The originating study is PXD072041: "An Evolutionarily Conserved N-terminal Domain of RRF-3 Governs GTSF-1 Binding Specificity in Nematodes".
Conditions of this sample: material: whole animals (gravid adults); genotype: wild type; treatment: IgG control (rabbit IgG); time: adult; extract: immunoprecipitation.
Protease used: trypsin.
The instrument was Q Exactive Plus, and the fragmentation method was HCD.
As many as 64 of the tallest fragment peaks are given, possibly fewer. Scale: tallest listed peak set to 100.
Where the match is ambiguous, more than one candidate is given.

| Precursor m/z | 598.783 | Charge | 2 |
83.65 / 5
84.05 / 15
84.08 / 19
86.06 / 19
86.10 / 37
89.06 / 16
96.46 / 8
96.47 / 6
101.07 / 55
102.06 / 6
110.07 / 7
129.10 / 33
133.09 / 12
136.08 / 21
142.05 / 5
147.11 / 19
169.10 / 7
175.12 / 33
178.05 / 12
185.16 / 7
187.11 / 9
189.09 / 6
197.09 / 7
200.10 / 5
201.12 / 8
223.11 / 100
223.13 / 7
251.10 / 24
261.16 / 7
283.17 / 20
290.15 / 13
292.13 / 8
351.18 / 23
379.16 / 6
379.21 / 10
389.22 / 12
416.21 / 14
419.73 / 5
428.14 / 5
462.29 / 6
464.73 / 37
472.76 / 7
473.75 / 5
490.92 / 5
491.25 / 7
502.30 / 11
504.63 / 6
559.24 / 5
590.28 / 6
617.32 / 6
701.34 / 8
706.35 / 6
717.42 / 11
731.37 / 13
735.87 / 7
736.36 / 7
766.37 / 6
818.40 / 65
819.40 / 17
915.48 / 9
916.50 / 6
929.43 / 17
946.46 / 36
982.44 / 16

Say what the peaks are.
175.12 y1 +R
290.15 y2 +D
389.22 y3 +V
502.30 y4 +I
617.32 y5 +D
731.37 y6 +N
818.40 y7 +S
946.46 y8 +Q
251.10 b2 +SY
379.16 b3 +Q
929.43 y8-NH3
464.73 y8-H2O++
223.11 a2
292.13 YQ internal
84.05 Q-NH3 immonium
86.10 L/I immonium
101.07 Q immonium
136.08 Y immonium

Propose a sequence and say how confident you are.
SYQSNDIVDR
Chance of being right: 99%
Also possible: none close

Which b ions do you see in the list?
b2 and b3.